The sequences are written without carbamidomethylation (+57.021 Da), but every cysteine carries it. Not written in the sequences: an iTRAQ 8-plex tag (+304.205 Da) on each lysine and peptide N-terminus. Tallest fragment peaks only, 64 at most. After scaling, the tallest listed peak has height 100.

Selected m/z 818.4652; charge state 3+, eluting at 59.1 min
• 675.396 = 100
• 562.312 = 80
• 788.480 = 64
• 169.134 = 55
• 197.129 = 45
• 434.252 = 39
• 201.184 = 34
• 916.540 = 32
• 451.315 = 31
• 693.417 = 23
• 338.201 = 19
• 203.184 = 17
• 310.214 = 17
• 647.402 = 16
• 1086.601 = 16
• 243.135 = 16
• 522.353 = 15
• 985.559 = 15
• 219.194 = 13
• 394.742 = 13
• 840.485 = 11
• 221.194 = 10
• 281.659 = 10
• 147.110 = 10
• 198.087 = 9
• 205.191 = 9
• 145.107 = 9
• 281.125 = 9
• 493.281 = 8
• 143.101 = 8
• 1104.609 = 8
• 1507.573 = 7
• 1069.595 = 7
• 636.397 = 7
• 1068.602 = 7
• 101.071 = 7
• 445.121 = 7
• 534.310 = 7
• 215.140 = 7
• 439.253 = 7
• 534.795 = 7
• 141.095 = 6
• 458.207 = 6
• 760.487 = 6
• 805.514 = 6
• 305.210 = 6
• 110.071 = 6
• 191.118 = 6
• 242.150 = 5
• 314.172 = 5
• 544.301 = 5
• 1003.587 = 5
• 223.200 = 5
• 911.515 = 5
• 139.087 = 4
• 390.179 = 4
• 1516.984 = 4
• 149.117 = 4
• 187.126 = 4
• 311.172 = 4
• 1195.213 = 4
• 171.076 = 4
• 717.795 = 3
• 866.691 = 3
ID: EQLLQSTPVLEAFGNAK
P(correct): 0.99
Theoretical neutral mass: 2452.3787 Da; Error: -2.0 ppm; Measured neutral mass: 2452.374 Da
Fragment matches:
Q immonium	101.071
internal-PV-28	169.134
internal-PV	197.129
internal-LE-28	215.140
internal-QL	242.150
internal-LE	243.135
tag ion	305.210
internal-PVL	310.214
internal-LEA	314.172
internal-AFGN	390.179
b1	434.252
internal-PVLE	439.253
y1	451.315
y2	522.353
a2	534.310
b2-18	544.301
b2	562.312
y3	636.397
a3	647.402
b3	675.396
y4	693.417
a4	760.487
b4	788.480
y5	840.485
y6	911.515
b5	916.540
b6-18	985.559
b7-18	1086.601
b7	1104.609

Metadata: The sample was obtained from Rattus rattus. Recorded for this sample: material: INS-1E insulinoma cells; strain: INS-1E. The peptides result from digestion with trypsin. These are HCD spectra acquired on LTQ Orbitrap Velos.